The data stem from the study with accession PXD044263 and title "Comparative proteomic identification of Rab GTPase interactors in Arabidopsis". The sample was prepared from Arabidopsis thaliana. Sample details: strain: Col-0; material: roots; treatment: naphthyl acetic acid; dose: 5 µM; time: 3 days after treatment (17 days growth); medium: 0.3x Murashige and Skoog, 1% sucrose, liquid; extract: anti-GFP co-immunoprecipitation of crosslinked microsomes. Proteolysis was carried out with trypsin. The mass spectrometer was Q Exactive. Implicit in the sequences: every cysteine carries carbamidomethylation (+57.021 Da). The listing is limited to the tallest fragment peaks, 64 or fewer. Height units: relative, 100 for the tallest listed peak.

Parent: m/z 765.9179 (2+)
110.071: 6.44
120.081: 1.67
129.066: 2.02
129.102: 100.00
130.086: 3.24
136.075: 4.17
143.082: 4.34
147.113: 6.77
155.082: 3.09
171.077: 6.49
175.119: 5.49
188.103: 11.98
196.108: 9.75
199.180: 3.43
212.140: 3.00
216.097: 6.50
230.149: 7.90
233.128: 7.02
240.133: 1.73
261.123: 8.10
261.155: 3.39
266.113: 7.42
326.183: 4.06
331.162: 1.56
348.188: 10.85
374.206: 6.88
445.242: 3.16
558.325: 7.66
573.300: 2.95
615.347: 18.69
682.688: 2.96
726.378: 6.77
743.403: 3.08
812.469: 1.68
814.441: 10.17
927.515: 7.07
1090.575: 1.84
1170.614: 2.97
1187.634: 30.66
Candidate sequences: {"NTKPYLAQGPISNK": "99%"}
Modified residues: none
Elemental formula: C68H111N19O21
Precursor mass error: +0.7 ppm
Bonds covered: 11 of 13
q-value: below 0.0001
What each peak is: [(147.113, "y1 +K"), (261.155, "y2 +N"), (348.188, "y3 +S"), (558.325, "y5 +PI"), (615.347, "y6 +G"), (743.403, "y7 +Q"), (814.441, "y8 +A"), (927.515, "y9 +L"), (1090.575, "y10 +Y"), (1187.634, "y11 +P"), (216.097, "b2 +NT"), (129.102, "y1-H2O"), (130.086, "y1-NH3"), (331.162, "y3-NH3"), (726.378, "y7-NH3"), (1170.614, "y11-NH3"), (326.183, "b3-H2O"), (188.103, "a2"), (155.082, "int GP"), (212.140, "int TK-H2O"), (230.149, "int TK"), (233.128, "int PY-CO"), (261.123, "int PY"), (374.206, "int PYL"), (445.242, "int PYLA"), (573.300, "int PYLAQ"), (136.075, "immonium Y")]